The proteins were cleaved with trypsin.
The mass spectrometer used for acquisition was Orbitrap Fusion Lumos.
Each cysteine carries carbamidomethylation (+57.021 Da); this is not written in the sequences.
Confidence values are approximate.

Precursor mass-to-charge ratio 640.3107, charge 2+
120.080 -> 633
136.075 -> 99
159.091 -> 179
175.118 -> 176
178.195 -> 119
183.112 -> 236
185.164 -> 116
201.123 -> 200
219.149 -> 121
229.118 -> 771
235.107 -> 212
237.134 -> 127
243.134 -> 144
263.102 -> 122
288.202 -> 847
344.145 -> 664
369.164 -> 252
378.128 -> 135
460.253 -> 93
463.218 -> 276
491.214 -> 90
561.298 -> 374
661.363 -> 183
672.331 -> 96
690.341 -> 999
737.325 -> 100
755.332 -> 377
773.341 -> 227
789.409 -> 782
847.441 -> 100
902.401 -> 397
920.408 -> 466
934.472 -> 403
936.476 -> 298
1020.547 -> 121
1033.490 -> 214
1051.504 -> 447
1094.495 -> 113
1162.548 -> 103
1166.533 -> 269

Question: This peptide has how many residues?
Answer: 11 residues.

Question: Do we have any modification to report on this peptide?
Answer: Modifications to report: none.

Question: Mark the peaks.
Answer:
  120.080 immonium F
  175.118 y1
  201.123 a2
  229.118 b2
  235.107 internal DF-CO
  263.102 internal DF
  288.202 y2
  344.145 b3
  378.128 internal DDF
  460.253 y4
  463.218 a4
  491.214 b4
  561.298 y5
  672.331 y6-H2O
  690.341 y6
  789.409 y7
  936.476 y8
  1033.490 y9-H2O
  1051.504 y9
  1166.533 y10

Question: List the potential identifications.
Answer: LDDFVETGDIR (99%)

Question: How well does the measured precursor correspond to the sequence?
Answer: From the calculated m/z, 640.3119, an error of -1.8 ppm follows.

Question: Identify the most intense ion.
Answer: Peak at m/z 690.341, assigned y6: the last 6 residues (ETGDIR), charge 1+.

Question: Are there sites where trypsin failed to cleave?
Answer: No site was missed.